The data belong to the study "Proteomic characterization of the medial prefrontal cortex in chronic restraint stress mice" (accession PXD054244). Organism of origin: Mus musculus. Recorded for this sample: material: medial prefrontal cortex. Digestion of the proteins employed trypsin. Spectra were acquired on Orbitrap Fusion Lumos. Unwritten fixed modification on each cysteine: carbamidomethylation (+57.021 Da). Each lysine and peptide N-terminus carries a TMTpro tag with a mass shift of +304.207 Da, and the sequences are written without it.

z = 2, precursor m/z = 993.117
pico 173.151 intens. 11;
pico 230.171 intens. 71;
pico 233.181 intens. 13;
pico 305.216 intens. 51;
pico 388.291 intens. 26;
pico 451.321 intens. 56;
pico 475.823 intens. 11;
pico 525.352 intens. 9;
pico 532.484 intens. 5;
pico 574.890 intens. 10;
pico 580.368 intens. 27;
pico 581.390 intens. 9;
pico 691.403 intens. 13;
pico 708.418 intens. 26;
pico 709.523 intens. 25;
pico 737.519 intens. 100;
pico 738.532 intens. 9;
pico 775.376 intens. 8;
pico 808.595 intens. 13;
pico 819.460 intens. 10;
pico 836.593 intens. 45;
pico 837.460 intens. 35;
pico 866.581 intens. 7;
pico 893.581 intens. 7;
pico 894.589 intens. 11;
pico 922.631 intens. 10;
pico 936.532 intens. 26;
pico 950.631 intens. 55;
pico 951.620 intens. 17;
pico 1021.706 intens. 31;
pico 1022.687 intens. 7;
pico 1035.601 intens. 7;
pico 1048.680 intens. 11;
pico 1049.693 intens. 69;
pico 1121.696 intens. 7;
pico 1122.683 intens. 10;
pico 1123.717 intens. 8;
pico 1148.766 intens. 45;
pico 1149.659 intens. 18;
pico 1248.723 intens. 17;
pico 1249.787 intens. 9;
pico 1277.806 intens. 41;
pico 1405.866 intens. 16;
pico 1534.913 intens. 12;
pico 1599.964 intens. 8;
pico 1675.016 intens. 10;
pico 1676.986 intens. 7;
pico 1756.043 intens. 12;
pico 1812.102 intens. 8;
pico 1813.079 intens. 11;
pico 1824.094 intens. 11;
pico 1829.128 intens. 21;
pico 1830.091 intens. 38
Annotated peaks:
451.321 → y1
580.368 → y2
708.418 → y3
837.460 → y4
936.532 → y5
1035.601 → y6
1149.659 → y7
1248.723 → y8
737.519 → b1
836.593 → b2
950.631 → b3
1049.693 → b4
525.352 → b4 2+
1148.766 → b5
574.890 → b5 2+
1277.806 → b6
1405.866 → b7
1534.913 → b8
691.403 → y3-NH3
819.460 → y4-H2O
709.523 → a1
808.595 → a2
922.631 → a3
1021.706 → a4
305.216 → tag ion
Call: KVNVVEQEK
Probability correct: 0.99
Calculated monoisotopic mass: 1984.2139 Da
Matched intensity: 67%
Bonds covered: 8 of 8